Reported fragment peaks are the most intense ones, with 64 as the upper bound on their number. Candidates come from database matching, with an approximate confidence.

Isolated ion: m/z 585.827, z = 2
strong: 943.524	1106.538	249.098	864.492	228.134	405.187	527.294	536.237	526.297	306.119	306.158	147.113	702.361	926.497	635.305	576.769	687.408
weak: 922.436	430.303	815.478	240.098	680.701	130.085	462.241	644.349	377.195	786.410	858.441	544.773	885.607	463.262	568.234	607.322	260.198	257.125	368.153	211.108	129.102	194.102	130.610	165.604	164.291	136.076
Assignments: y1 = 147.113; y2 = 260.198; y4 = 430.303; y6 = 687.408; y7 = 815.478; y8 = 943.524; b2 = 228.134; y1-H2O = 129.102; y1-NH3 = 130.085; y8-NH3 = 926.497; y8-H2O++ = 463.262; y9-H2O++ = 527.294; b2-NH3 = 211.108
First choice: VQQQQEAVIK
How sure: confident, 99%
Modifications: none
Elemental formula: C50H87N15O17
Calculated monoisotopic mass: 1169.6404 Da
Intensity explained: 34%
Backbone bonds with an ion: 6 of 9
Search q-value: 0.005
Protein: V-type proton ATPase subunit G (LOC113493730, A0A7E5VH41)
Location: 88-97
Observed mass: 1169.639 Da
Termini: one end was not made by the enzyme

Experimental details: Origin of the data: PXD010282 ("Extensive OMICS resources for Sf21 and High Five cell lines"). Organisms in this study: Spodoptera frugiperda and Trichoplusia ni. Conditions of this sample: strain: High Five; material: cells; extract: tryptic peptides, high pH reversed-phase prefractionated; method: MaxQuant Andromeda peak list, HCD FTMS. Protease used: trypsin. Charge deconvolution was applied to those fragments whose charge was readable.